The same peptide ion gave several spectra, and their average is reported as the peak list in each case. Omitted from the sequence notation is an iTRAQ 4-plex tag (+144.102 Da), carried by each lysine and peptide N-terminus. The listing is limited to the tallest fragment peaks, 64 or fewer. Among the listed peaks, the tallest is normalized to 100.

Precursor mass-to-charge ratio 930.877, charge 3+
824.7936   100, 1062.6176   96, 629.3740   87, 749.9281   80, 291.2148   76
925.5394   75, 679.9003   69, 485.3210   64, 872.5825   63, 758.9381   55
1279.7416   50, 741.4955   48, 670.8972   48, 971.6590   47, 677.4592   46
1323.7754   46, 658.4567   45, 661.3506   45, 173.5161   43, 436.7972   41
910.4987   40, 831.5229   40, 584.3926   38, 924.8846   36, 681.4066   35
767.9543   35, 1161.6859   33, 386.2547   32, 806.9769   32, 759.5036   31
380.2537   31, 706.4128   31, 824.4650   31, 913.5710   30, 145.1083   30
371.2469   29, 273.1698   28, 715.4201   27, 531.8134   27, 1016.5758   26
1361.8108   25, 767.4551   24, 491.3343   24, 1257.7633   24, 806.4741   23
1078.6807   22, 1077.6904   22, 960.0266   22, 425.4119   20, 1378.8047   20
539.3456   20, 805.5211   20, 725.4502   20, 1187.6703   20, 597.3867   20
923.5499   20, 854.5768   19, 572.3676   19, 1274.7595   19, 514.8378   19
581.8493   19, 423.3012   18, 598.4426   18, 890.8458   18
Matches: {"KGAITIVGGGDTASLVEQQNKK": "confident, 99%"}
Theoretical neutral mass: 2789.6098 Da | Share of listed intensity explained: 62%
Explained peaks:
m/z 145.1083: whole tag
m/z 291.2148: y1
m/z 371.2469: b5-18^2+
m/z 380.2537: b5^2+
m/z 436.7972: b6^2+
m/z 514.8378: b8^2+
m/z 531.8134: y6^2+
m/z 629.3740: b11^2+
m/z 658.4567: b4
m/z 670.8972: b12-18^2+
m/z 677.4592: y3
m/z 679.9003: b12^2+
m/z 681.4066: y9^2+
m/z 706.4128: b13-18^2+
m/z 715.4201: b13^2+
m/z 741.4955: b5-18
m/z 749.9281: b14-18^2+
m/z 758.9381: b14^2+
m/z 759.5036: b5
m/z 767.4551: y11^2+
m/z 767.9543: y11^2+ isotope
m/z 805.5211: y4
m/z 806.4741: b15-18^2+
m/z 806.9769: b15-17^2+
m/z 854.5768: b6-18
m/z 872.5825: b6
m/z 910.4987: y15^2+
m/z 924.8846: parent-18^3+
m/z 960.0266: y16^2+
m/z 971.6590: b7
m/z 1016.5758: y17^2+
m/z 1062.6176: y6
m/z 1161.6859: y7
m/z 1187.6703: y21^2+
m/z 1257.7633: b11
m/z 1274.7595: y8
m/z 1361.8108: y9

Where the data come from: organism=Plasmodium falciparum. The technique used to fragment the peptides was HCD.